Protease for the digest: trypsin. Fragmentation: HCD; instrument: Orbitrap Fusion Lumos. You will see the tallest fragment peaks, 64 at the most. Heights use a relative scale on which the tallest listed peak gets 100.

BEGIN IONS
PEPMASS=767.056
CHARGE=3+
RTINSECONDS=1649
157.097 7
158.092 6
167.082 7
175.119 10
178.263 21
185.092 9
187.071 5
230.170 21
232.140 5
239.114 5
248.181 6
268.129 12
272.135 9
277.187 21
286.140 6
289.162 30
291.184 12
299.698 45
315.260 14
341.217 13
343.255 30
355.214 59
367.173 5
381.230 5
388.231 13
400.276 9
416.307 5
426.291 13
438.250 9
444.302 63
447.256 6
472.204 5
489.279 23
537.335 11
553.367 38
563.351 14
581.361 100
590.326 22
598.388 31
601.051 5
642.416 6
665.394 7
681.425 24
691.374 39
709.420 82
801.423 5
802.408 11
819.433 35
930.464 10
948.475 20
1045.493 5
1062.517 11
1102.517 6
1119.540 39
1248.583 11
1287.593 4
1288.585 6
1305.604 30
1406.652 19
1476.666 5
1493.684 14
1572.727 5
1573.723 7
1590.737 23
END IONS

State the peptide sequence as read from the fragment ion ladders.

Precursor (3+) at m/z 767.056: neutral mass 2298.146 Da.

Here is the y series, read from the C-terminus and starting from water plus a proton (19.018):
y1 175.119: +156.101 = R
y2 232.140: +57.021 = G
y3 289.162: +57.022 = G
y4 388.231: +99.069 = V
y5 489.279: +101.048 = T
y6 590.326: +101.047 = T
y7 691.374: +101.048 = T
y8 819.433: +128.059 = Q
y9 948.475: +129.042 = E
y10 1062.517: +114.042 = N
y11 1119.540: +57.023 = G
y12 1248.583: +129.043 = E
y13 1305.604: +57.021 = G
y14 1406.652: +101.048 = T
y15 1493.684: +87.032 = S
y16 1590.737: +97.053 = P
Remaining mass between the last y ion and MH+: 708.42 = residues left unassigned

b-ion series, N-terminus onward, starting at 1.007 (a proton):
b1 343.255: +342.248 = L/I with the terminal +229.16
b2 444.302: +101.047 = T
b3 581.361: +137.059 = H
b4 709.420: +128.059 = Q

This spectrum was matched to [TMT6plex]-ITHQPSTGEGNEQTTTVGGR, which has a computed mass of 2298.140 Da. Caveat: nothing in these steps tells L from I.

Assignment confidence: very strong
Annotation: {"VG internal": 157.097, "y1-NH3": 158.092, "PS-H2O internal": 167.082, "y1": 175.119, "PS internal": 185.092, "GE internal": 187.071, "cleaved tag": 230.170, "y2": 232.140, "TH internal": 239.114, "PST-H2O internal": 268.129, "y3-NH3": 272.135, "PST internal": 286.140, "y3": 289.162, "b3^2": 291.184, "a1": 315.260, "b1": 343.255, "b4^2": 355.214, "THQ internal": 367.173, "y4": 388.231, "a2": 416.307, "b2-H2O": 426.291, "b6-H2O^2": 438.250, "b2": 444.302, "b6^2": 447.256, "PSTGE internal": 472.204, "y5": 489.279, "a3": 553.367, "b3-H2O": 563.351, "b3": 581.361, "y6": 590.326, "a4": 681.425, "y7": 691.374, "b4": 709.420, "y8-H2O": 801.423, "y8-NH3": 802.408, "y8": 819.433, "y9-H2O": 930.464, "y9": 948.475, "y10-NH3": 1045.493, "y10": 1062.517, "y11-NH3": 1102.517, "y11": 1119.540, "y12": 1248.583, "y13-H2O": 1287.593, "y13-NH3": 1288.585, "y13": 1305.604, "y14": 1406.652, "y15-NH3": 1476.666, "y15": 1493.684, "y16-H2O": 1572.727, "y16-NH3": 1573.723, "y16": 1590.737}